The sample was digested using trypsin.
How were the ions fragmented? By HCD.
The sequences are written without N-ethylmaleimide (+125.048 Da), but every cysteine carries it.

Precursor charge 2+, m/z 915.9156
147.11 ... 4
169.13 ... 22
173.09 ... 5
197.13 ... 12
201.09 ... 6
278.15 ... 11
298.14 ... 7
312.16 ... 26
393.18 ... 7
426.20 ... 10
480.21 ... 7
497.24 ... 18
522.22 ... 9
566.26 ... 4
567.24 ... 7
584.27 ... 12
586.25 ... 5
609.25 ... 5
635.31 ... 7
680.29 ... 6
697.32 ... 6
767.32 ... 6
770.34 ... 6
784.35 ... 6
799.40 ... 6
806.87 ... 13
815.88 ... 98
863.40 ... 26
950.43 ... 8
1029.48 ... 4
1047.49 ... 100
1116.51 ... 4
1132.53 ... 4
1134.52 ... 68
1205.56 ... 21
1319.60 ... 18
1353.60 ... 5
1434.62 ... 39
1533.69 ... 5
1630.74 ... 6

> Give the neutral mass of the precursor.
1829.817 Da [(m/z − 1.00728) × 2].

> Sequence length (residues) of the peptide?
The peptide is 17 residues long.

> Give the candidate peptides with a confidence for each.
AEPVDNASPSPMLEDMK
Estimated probability: 99%

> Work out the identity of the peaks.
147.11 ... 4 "y1+"
169.13 ... 22 "int(PV-CO)"
173.09 ... 5 "a2+"
197.13 ... 12 "int(PV)"
201.09 ... 6 "b2+"
278.15 ... 11 "y2+"
298.14 ... 7 "b3+"
312.16 ... 26 "int(PVD)"
393.18 ... 7 "y3+"
426.20 ... 10 "int(PVDN)"
480.21 ... 7 "unassigned"
497.24 ... 18 "int(PVDNA)"
522.22 ... 9 "y4+"
566.26 ... 4 "unassigned"
567.24 ... 7 "unassigned"
584.27 ... 12 "int(PVDNAS)"
586.25 ... 5 "int(PMLED)"
609.25 ... 5 "b6-NH3+"
635.31 ... 7 "y5+"
680.29 ... 6 "b7-NH3+"
697.32 ... 6 "b7+"
767.32 ... 6 "b8-NH3+"
770.34 ... 6 "unassigned"
784.35 ... 6 "b8+"
799.40 ... 6 "unassigned"
806.87 ... 13 "y15-H2O++"
815.88 ... 98 "y15++"
863.40 ... 26 "y7+"
950.43 ... 8 "y8+"
1029.48 ... 4 "y9-H2O+"
1047.49 ... 100 "y9+"
1116.51 ... 4 "y10-H2O+"
1132.53 ... 4 "unassigned"
1134.52 ... 68 "y10+"
1205.56 ... 21 "y11+"
1319.60 ... 18 "y12+"
1353.60 ... 5 "unassigned"
1434.62 ... 39 "y13+"
1533.69 ... 5 "y14+"
1630.74 ... 6 "y15+"

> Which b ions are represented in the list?
b2, b3, b7 and b8.